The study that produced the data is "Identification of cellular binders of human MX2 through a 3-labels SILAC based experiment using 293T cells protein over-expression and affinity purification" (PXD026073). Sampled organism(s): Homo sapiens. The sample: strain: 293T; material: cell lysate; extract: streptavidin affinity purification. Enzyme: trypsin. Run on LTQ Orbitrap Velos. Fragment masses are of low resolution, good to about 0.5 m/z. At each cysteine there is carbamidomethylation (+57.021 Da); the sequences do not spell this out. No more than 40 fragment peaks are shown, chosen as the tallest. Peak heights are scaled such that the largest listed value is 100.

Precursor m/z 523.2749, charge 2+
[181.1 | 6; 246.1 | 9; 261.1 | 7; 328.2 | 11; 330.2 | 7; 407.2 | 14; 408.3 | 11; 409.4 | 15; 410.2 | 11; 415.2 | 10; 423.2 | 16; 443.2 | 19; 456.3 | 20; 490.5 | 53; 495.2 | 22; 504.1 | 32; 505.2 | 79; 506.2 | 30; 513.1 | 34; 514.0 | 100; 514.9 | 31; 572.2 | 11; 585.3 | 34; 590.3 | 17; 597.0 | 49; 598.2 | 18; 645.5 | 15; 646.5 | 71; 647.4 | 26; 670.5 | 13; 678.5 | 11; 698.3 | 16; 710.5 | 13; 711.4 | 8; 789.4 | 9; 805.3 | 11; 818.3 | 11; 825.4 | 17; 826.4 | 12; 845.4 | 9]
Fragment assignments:
ion	m/z
y1 +R[Label:13C(6)]	181.1
y2 +F	328.2
y3 +Q	456.3
y4 +E	585.3
y5 +L	698.3
y6 +F	845.4
y6 2+	423.2
b5	590.3
b3-H2O	330.2
b4-H2O	443.2
b5-H2O	572.2
precursor-H2O 2+	514.0
Suggested sequence: EAFLEQFR[Label:13C(6)]
How sure: confident, 99%
Modified residues: a heavy SILAC label on R8
Molecular formula: C42[13C]6H70N12O14
Calculated monoisotopic mass: 1044.5336 Da
Precursor error: +1.6 ppm
Explained intensity: 29%
Cleavages seen: 6 of 7
From protein: Tubulin gamma-1 chain (TUBG1, P23258)
Location: 402-409
Taxon: Homo sapiens
Observed mass: 1044.535 Da
Residues the ladder does not order: E1-A2